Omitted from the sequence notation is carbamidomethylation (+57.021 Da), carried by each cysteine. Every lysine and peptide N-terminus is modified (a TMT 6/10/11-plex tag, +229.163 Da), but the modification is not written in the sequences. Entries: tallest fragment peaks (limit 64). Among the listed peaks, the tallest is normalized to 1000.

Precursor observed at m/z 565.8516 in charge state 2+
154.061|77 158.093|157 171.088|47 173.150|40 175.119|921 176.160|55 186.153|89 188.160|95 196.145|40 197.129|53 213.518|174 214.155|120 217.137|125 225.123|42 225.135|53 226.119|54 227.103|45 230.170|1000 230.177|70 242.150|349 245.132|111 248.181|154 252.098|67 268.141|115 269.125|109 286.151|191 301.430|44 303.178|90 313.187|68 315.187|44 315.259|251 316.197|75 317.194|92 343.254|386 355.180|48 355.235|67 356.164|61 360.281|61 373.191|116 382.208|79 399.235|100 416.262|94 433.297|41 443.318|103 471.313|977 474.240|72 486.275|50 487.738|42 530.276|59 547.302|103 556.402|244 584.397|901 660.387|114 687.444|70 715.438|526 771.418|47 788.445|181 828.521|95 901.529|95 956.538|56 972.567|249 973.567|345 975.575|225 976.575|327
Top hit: LQIMLQR 99%
Mods: only the fixed ones
Monoisotopic mass: 1129.6844 Da
Error: +3.7 ppm
Bond coverage: 6 of 6
Observed mass: 1129.689 Da
Order not shown by the fragments: none
Annotation: 175.119 [y(1) +R]; 303.178 [y(2) +Q]; 416.262 [y(3) +L]; 547.302 [y(4) +M]; 660.387 [y(5) +I]; 788.445 [y(6) +Q]; 343.254 [b(1) +L]; 471.313 [b(2) +Q]; 584.397 [b(3) +I]; 715.438 [b(4) +M]; 828.521 [b(5) +L]; 158.093 [y(1)-NH3]; 286.151 [y(2)-NH3]; 399.235 [y(3)-NH3]; 530.276 [y(4)-NH3]; 771.418 [y(6)-NH3]; 315.259 [a(1)]; 443.318 [a(2)]; 556.402 [a(3)]; 687.444 [a(4)]; 214.155 [internal QI-CO]; 217.137 [internal IM-CO]; 242.150 [internal QI]; 245.132 [internal IM]; 373.191 [internal QIM]; 486.275 [internal QIML]; 230.170 [intact tag]

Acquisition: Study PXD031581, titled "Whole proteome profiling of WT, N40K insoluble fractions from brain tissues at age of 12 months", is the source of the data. Sampled organism(s): Mus musculus. Conditions of this sample: run type: fraction series; material: hippocampus; time: 12 months of age; extract: RIPA-insoluble fraction (8 M urea, 2% SDS); tmt mix: wild type and N40K transgenic; fraction: 35. The proteins had been digested by trypsin. These are HCD spectra acquired on Q Exactive HF.